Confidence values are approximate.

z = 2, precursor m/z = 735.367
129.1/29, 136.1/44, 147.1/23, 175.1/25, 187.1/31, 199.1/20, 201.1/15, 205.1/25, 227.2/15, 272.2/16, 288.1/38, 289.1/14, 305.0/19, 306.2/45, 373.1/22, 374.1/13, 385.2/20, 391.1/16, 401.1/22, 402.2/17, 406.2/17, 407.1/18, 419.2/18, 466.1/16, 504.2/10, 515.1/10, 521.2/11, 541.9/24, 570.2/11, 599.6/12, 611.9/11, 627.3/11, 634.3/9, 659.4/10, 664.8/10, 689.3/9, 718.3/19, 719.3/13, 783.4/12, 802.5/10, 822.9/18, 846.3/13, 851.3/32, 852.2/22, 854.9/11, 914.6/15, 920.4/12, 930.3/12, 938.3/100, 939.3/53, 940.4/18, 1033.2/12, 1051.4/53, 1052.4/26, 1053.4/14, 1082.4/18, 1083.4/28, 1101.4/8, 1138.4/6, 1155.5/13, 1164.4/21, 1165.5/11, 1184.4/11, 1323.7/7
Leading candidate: FGTLLSGSWDTTGK
Reliability: 0.99
Molecular formula: C66H100N16O22; Theoretical neutral mass: 1468.7198 Da; Intensity explained: 50%; Observed mass: 1468.719 Da; Stretches of unproven order: F1-G2, G7-W9, T12-G13
Labelled peaks: 129.1 -> y1-H2O | 147.1 -> y1 | 187.1 -> b2-H2O | 205.1 -> b2 | 288.1 -> b3-H2O or y3-NH3 | 305.0 -> y3 | 306.2 -> b3 | 391.1 -> a4 | 401.1 -> b4-H2O | 406.2 -> y4 | 419.2 -> b4 | 504.2 -> a5 or y5-NH3 | 521.2 -> y5 | 689.3 -> y6-H2O | 851.3 -> y8 | 852.2 -> y8 isotope | 920.4 -> y9-H2O | 938.3 -> y9 | 939.3 -> y9 isotope | 1051.4 -> y10 | 1052.4 -> y10 isotope | 1164.4 -> y11 | 1323.7 -> b13

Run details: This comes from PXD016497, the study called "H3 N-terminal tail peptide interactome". Sample source (organism): Xenopus laevis. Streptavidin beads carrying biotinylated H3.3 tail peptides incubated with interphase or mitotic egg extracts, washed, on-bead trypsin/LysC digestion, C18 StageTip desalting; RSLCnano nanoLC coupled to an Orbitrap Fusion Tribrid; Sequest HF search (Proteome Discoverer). Conditions of this sample: material: egg extract; extract: biotinylated H3.3 N-terminal tail peptide pull-down, streptavidin beads. Proteins were cut into peptides with trypsin. The experiment used HCD for fragmentation. Fragments were measured at unit resolution, so match them within 0.5 m/z.